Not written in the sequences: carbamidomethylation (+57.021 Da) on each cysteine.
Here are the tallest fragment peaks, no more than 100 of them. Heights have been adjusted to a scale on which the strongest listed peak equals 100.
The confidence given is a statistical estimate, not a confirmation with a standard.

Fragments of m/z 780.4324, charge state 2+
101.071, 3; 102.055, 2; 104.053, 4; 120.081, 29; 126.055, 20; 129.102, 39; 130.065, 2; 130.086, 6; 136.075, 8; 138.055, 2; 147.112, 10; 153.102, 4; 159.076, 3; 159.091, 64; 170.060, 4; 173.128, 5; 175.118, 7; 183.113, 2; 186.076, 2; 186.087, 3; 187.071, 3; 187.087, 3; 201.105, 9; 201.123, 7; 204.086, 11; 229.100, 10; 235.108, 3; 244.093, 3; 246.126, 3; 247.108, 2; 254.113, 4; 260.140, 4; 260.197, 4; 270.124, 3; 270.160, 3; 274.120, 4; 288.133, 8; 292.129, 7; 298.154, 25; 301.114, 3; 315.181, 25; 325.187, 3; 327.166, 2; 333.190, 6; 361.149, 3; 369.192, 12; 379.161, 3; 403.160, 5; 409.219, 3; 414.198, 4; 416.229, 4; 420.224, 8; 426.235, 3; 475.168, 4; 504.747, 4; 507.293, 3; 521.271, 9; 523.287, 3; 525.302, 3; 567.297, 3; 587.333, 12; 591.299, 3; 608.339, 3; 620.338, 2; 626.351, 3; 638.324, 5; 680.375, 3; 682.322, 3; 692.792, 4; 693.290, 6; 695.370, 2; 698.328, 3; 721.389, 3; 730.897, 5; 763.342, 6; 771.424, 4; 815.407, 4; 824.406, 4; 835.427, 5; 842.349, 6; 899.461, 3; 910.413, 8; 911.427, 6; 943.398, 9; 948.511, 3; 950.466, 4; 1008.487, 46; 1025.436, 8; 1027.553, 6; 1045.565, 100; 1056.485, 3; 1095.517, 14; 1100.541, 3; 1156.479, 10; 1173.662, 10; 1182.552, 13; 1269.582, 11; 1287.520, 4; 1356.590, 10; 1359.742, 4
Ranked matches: {"VTWKPLNTVTSWK": 0.99}
PTMs: none
Calculated monoisotopic mass: 1558.8508 Da
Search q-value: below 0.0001
Precursor neutral mass: 1558.850 Da
Fragment annotation: y1-18 = 129.102, y1-17 = 130.086, y1 = 147.112, imm(W) = 159.091, a2 = 173.128, b2-18 = 183.113, b2 = 201.123, y2-18 = 315.181, PLN internal = 325.187, y2 = 333.190, b3-18 = 369.192, TWK internal = 416.229, y3 = 420.224, PLNT internal = 426.235, y4 = 521.271, y9^2 = 523.287, PLNTV internal = 525.302, y10^2 = 587.333, y5 = 620.338, PLNTVT internal = 626.351, y11^2 = 680.375, y6 = 721.389, y12^2 = 730.897, precursor-18^2 = 771.424, y7 = 835.427, y8 = 948.511, y9-18 = 1027.553, y9 = 1045.565, y10 = 1173.662, y11 = 1359.742

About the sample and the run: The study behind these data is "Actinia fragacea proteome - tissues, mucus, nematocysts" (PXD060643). The material is from Actinia fragacea. Sample conditions: material: nematocysts; extract: SDT buffer protein extract, trypsin digest. enzyme=trypsin. Run on Q Exactive HF.